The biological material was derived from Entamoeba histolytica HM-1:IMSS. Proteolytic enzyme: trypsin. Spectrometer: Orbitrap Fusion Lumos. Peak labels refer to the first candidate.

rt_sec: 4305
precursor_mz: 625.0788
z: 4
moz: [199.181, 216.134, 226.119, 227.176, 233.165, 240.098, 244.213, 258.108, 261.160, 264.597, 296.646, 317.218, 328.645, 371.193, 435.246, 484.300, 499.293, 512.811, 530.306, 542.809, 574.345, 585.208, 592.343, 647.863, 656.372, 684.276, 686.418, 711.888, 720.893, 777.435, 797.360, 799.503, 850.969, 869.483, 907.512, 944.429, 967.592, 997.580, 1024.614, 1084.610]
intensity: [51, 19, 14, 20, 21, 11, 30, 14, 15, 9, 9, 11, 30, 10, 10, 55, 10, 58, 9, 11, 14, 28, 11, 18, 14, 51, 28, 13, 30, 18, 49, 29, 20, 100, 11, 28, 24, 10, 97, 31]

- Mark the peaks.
  530.306: y_4, 869.483: y_7, 435.246: y_7++, 997.580: y_8, 499.293: y_8++, 1084.610: y_9, 542.809: y_9++, 592.343: y_10++, 656.372: y_11++, 720.893: y_12++, 777.435: y_13++, 850.969: y_14++, 907.512: y_15++, 264.597: b_4++, 585.208: b_5, 684.276: b_6, 797.360: b_7, 944.429: b_8, 647.863: y_11-NH3++, 711.888: y_12-H2O++, 216.134: int SK, 233.165: int IF-CO, 240.098: int EQ-H2O, 258.108: int EQ, 261.160: int IF, 371.193: int IEQ

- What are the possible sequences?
  HNEM[+15.9949]GVIFIEQVSKPLENLQR
Posterior probability: 0.99
Probable second peptide in the scan: LLGPALQQLGLK [z=2] - 227.176: b_2, 317.218: y_3, 686.418: y_6, 799.503: y_7, 967.592: y_9, 1024.614: y_10